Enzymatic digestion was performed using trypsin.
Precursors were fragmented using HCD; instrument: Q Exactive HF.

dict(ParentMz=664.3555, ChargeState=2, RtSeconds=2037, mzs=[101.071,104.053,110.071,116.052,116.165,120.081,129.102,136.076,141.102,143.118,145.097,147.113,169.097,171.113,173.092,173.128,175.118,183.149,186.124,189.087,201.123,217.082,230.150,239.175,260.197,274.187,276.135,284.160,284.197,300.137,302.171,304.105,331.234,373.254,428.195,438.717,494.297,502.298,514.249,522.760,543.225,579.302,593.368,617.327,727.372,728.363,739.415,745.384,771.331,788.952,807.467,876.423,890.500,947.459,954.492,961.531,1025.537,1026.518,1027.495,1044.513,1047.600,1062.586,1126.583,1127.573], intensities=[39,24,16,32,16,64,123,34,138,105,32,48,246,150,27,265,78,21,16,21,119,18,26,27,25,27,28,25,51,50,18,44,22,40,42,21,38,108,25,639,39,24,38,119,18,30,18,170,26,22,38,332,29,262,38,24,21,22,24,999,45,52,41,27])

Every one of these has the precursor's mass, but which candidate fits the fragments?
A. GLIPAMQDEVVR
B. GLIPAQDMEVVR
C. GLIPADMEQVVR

A, peptide GLIPAMQDEVVR.

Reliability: 99%
Peak annotations: 175.118 is y1 | 274.187 is y2 | 373.254 is y3 | 502.298 is y4 | 617.327 is y5 | 745.384 is y6 | 876.423 is y7 | 438.717 is y7(2+) | 947.459 is y8 | 1044.513 is y9 | 522.760 is y9(2+) | 579.302 is y10(2+) | 171.113 is b2 | 284.197 is b3 | 727.372 is y6-H2O | 728.363 is y6-NH3 | 1027.495 is y9-NH3 | 514.249 is y9-NH3(2+) | 143.118 is a2 | 141.102 is internal PA-CO | 169.097 is internal PA | 300.137 is internal PAM | 428.195 is internal PAMQ | 543.225 is internal PAMQD | 101.071 is Q immonium | 104.053 is M immonium
Further peaks fit a co-eluting peptide: TVTAM(ox)DVVYALK, charge 2, m/z 663.85; its peaks: 147.113 is y1 | 201.123 is b2 | 260.197 is y2 | 302.171 is b3 | 331.234 is y3 | 494.297 is y4 | 593.368 is y5 | 954.492 is y8 | 1025.537 is y9 | 1126.583 is y10